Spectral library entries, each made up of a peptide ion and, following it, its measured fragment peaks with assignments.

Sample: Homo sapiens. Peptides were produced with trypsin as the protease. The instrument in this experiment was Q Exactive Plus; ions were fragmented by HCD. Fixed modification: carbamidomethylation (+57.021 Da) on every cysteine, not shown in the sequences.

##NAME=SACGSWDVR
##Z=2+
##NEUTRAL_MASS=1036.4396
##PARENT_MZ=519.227
#Mass,Height,label
72.081,35,immonium V
74.060,8,
84.045,8,
84.081,25,
86.097,65,
87.055,6,
97.677,5,
101.071,6,
102.055,9,
110.071,6,
115.086,7,
120.080,25,
127.050,6,
127.086,5,
129.102,41,
130.086,11,
131.081,67,a2
133.042,66,immonium C(cam)
136.075,54,
141.101,7,
143.117,10,
147.112,15,
149.044,8,
155.081,5,
157.133,5,
158.092,5,y1-NH3
159.076,38,b2
159.091,5,immonium W
167.054,12,
173.091,5,
173.128,11,
175.118,30,y1
176.103,6,
187.107,6,
187.143,7,
201.123,20,
215.137,7,
218.058,11,int. CG
229.117,14,
249.158,16,
274.186,100,y2
281.050,5,
299.060,43,
305.089,8,int. CGS
319.106,15,b3
344.974,10,
359.025,6,
389.212,16,y3
415.035,8,
431.186,9,y7-H2O++
431.679,5,y7-NH3++
440.191,9,y7++
575.292,17,y4
644.315,7,y5-H2O
645.321,10,
662.320,19,y5
673.352,5,
680.335,6,
701.335,5,y6-H2O
709.362,9,
719.343,65,y6
760.352,5,
808.428,8,
879.373,33,y7
Confidence: 0.99

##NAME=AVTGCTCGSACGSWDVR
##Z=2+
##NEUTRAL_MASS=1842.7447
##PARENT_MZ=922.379
#Mass,Height,label
129.102,19,
133.042,16,immonium C(cam)
136.075,14,
138.055,10,
143.117,32,a2
147.112,11,
158.092,8,y1-NH3
159.075,12,int. TG
171.113,33,b2
175.118,45,y1
176.102,8,
201.122,9,int. VT
217.117,15,
226.118,7,
228.097,11,
235.107,9,
262.084,8,int. CT
272.126,9,
272.161,17,b3
274.186,100,y2
311.171,10,b4-H2O
319.106,14,int. TGC
329.145,12,
329.182,11,b4
346.208,8,
357.212,8,
364.151,11,
389.214,18,y3
414.172,9,
426.199,9,
437.169,14,
493.194,10,
506.225,17,
566.249,8,
575.293,12,y4
577.279,8,
589.264,14,
605.292,19,
607.270,22,
661.322,11,
662.327,13,y5
676.325,8,
678.354,10,
688.327,22,
706.338,18,
719.343,42,y6
766.289,13,
858.425,18,
878.443,24,
879.368,43,y7
880.382,18,
904.434,29,
950.410,40,y8
960.492,9,
963.448,8,
1037.440,26,y9
1050.479,8,
1094.465,76,y10
1151.528,9,
1254.498,60,y11
1355.547,53,y12
1515.568,11,y13
1572.594,20,y14
1673.614,15,
Confidence: 0.99

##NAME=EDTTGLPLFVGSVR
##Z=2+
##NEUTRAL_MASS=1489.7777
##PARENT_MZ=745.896
#Mass,Height,label
120.080,45,immonium F
129.102,15,
130.086,6,
136.075,22,
141.065,4,
141.101,6,
143.117,7,
146.095,5,
147.112,11,
159.076,4,
169.096,28,
171.111,6,
173.128,5,
175.118,14,y1
183.148,7,
185.091,6,
185.127,4,
187.070,4,
187.106,5,
187.143,4,
197.128,5,
199.179,4,
201.122,9,
211.143,7,
213.085,4,
215.137,8,
217.080,5,a2
217.133,4,
219.148,6,
229.116,5,
229.153,6,
242.111,4,
243.132,9,
244.164,5,
245.074,6,b2
245.129,5,
263.137,5,
282.179,18,
288.134,8,
294.178,4,
299.206,36,
328.111,5,b3-H2O
330.179,26,
348.190,15,
391.232,31,
405.173,5,
411.147,5,
418.239,7,y4
419.264,9,
437.757,4,y8++
447.259,7,
468.169,8,
486.176,5,b5-H2O
504.318,12,
517.313,4,y5
599.262,4,b6-H2O
664.378,7,y6
754.365,5,
869.393,7,
874.509,100,y8
987.597,5,y9
1039.497,11,
1044.616,14,y10
1145.659,6,y11
Confidence: 0.99